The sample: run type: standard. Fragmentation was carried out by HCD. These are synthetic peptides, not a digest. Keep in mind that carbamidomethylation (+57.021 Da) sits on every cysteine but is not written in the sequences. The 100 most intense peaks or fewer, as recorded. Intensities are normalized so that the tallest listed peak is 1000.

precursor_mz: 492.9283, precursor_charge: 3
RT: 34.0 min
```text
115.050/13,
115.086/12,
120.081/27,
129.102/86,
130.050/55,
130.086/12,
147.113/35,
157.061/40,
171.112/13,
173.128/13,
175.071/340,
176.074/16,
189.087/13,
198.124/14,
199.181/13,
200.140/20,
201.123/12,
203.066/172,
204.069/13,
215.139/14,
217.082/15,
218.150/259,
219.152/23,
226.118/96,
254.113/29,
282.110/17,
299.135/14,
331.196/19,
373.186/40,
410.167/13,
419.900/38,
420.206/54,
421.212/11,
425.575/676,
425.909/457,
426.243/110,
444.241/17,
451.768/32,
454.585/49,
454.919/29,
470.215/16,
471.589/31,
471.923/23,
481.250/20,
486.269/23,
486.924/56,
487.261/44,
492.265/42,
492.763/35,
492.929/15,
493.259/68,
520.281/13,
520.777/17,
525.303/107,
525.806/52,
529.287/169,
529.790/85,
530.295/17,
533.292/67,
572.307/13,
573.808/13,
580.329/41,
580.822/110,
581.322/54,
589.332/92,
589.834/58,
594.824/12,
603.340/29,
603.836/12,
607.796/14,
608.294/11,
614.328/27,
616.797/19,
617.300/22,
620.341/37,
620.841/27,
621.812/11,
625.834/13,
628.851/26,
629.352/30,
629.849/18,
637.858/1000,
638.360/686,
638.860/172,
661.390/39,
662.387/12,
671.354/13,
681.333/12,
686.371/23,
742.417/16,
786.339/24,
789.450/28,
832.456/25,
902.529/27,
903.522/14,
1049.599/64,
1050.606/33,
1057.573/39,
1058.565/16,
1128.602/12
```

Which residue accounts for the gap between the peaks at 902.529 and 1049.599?
The gap equals 147.070 and corresponds to phenylalanine (F), which has a residue mass of 147.068.

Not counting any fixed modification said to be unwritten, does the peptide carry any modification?
No modifications to list.

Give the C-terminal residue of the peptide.
K, lysine.

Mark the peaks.
120.08 -> imm(F), 129.10 -> y1-H2O, 130.09 -> y1-NH3, 147.11 -> y1, 175.07 -> a2, 176.07 -> a2+i, 198.12 -> internal PQ-CO, 200.14 -> y2-H2O, 201.12 -> y2-NH3, 203.07 -> b2, 204.07 -> b2+i, 218.15 -> y2, 219.15 -> y2+i, 226.12 -> internal PQ, 282.11 -> b3-H2O, 331.20 -> y6^2, 373.19 -> internal PQF, 410.17 -> b4-H2O, 420.21 -> y4, 421.21 -> y4+i, 425.58 -> y11^3, 425.91 -> y11^3+i, 426.24 -> y11^3+2i, 451.77 -> y8^2, 454.59 -> y12^3, 454.92 -> y12^3+i, 486.27 -> internal PQFL, 486.92 -> parent-H2O^3, 487.26 -> parent-H2O^3+i, 492.93 -> parent^3, 520.28 -> b9-H2O^2, 520.78 -> b9-NH3^2, 525.30 -> y9^2, 525.81 -> y9^2+i, 529.29 -> b9^2, 529.79 -> b9^2+i, 530.30 -> b9^2+2i, 533.29 -> y5, 580.33 -> y10-H2O^2, 580.82 -> y10-NH3^2, 581.32 -> y10-NH3^2+i, 589.33 -> y10^2, 589.83 -> y10^2+i, 614.33 -> internal PQFLQ, 628.85 -> y11-H2O^2, 629.35 -> y11-H2O^2+i, 629.85 -> y11-H2O^2+2i, 637.86 -> y11^2, 638.36 -> y11^2+i, 638.86 -> y11^2+2i, 661.39 -> y6, 662.39 -> y6+i, 789.45 -> y7, 902.53 -> y8, 1049.60 -> y9, 1050.61 -> y9+i, 1057.57 -> b9

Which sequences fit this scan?
DSPQFLQKISDAK (high)